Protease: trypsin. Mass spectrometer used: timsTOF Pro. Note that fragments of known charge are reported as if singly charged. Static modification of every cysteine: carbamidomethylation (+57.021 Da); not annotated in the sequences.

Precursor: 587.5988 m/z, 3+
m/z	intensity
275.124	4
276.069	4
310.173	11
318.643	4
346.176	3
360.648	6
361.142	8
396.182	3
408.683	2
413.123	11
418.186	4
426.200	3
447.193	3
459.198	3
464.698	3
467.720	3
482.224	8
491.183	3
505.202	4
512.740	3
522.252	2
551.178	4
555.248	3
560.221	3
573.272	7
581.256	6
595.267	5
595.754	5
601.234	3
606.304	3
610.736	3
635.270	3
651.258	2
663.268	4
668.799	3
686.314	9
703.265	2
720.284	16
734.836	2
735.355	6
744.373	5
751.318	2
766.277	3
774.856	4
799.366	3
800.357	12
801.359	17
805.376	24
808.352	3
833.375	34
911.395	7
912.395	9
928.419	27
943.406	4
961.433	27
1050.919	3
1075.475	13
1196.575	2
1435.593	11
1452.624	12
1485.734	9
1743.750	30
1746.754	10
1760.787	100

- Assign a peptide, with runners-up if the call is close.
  {"DCHHLGIQNNFDYK": "99%"}

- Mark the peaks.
  y2: 310.17
y5: 686.31
y6: 800.36
y7: 928.42
y10^2: 606.30
y12: 1485.73
b2: 276.07
b3: 413.12
b5: 663.27
b6: 720.28
b6^2: 360.65
b7: 833.38
b8: 961.43
b9: 1075.48
b10^2: 595.27
b11^2: 668.80
y4-NH3: 555.25
y7-NH3: 911.40
y8-NH3^2: 512.74
b8-H2O: 943.41
a5: 635.27
a7: 805.38
precursor: 1760.79

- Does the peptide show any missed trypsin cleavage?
  None present.